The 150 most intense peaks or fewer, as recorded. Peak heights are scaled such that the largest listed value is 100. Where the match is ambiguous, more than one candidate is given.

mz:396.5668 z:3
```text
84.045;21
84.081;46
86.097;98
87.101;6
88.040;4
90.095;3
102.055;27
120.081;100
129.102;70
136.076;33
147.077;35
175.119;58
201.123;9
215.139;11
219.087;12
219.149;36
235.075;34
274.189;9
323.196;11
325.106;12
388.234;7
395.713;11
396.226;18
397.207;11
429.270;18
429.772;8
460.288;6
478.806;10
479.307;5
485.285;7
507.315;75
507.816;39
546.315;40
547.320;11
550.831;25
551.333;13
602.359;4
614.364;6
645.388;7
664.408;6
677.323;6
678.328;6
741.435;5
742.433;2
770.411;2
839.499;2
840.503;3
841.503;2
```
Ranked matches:
  SSGVVRLNTVR | very high
Mods: none | Molecular formula: C49H90N18O16 | Intensity explained: 43% | Cleavages seen: 7 of 10 | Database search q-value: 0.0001 | Source protein: Tight junction protein 2 (Tjp2, Q9Z0U1) | Protein positions: 752-762 | Taxon: Mus musculus | Residues whose order the peaks leave open: V5-R6, L7-T9
Identified fragments: y1 175.12; y2 274.19; y5 602.36; y7^2 429.27; y8^2 478.81; y9^2 507.32; y10^2 550.83; y6-NH3 741.44; y7-NH3 840.50; a2 147.08; RLNT internal 485.29; immonium L/I 86.10; immonium L/I M+1 87.10; y7^2 M+1 429.77; y8^2 M+1 479.31; y9^2 M+1 507.82; y10^2 M+1 551.33; y6-NH3 M+1 742.43; y7-NH3 M+1 841.50

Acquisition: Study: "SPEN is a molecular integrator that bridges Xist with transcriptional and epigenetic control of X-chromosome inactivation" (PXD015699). The material is from Mus musculus. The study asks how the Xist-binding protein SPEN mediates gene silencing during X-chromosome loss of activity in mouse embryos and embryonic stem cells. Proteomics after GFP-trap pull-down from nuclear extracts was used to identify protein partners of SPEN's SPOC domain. Cleavage enzyme: trypsin. The mass spectrometer used was Q Exactive HF-X, with HCD as the fragmentation method.